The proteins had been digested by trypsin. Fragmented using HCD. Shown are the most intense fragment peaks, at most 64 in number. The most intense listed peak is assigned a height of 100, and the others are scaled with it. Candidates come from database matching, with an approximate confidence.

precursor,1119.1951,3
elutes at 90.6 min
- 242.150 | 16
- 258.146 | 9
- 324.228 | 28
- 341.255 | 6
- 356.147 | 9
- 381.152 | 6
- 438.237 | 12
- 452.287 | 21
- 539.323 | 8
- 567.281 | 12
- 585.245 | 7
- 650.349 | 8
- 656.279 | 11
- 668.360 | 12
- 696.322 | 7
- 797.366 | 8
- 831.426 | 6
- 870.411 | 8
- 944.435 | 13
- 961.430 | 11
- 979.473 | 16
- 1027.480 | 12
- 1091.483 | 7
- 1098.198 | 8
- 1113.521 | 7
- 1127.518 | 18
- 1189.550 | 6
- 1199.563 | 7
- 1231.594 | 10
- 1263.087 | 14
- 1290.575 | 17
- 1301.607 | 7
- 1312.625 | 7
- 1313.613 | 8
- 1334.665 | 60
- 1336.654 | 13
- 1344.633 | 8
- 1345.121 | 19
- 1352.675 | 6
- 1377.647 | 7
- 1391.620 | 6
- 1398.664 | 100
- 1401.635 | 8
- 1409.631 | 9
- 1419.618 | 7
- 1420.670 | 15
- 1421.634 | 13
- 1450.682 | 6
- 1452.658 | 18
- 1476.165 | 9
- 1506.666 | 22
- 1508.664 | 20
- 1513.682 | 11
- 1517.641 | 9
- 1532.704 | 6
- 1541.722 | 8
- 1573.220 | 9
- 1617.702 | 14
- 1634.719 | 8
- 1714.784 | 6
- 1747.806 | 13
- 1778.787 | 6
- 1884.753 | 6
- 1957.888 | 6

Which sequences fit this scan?
PIIQSEYGAETIAGFHQDPPLM[Oxidation]FTEEYQK
Conf.: firm

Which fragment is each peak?
242.150 [int IQ]; 258.146 [y2-17]; 324.228 [b3]; 381.152 [int HQD]; 438.237 [y3]; 452.287 [b4]; 539.323 [b5]; 567.281 [y4]; 650.349 [b6-18]; 668.360 [b6]; 696.322 [y5]; 797.366 [y6]; 831.426 [b7]; 944.435 [y7]; 979.473 [b18^2]; 1027.480 [y17^2]; 1091.483 [y8]; 1113.521 [precursor-17^3]; 1189.550 [b11]; 1263.087 [y22^2]; 1301.607 [y10]; 1312.625 [y23-64^2]; 1334.665 [y11-64]; 1344.633 [y23^2]; 1398.664 [y11]; 1450.682 [b26-18^2]; 1452.658 [y25^2]; 1513.682 [y12]; 1532.704 [b27-17^2]; 1573.220 [y27^2]; 1778.787 [y14]

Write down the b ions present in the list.
b3, b4, b5, b6, b7, b11 and b18.

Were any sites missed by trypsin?
Missed sites: 0.

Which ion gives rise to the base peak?
m/z 1398.664 is assigned as y11, that is, the last 11 residues (PPLMFTEEYQK), charge 1+.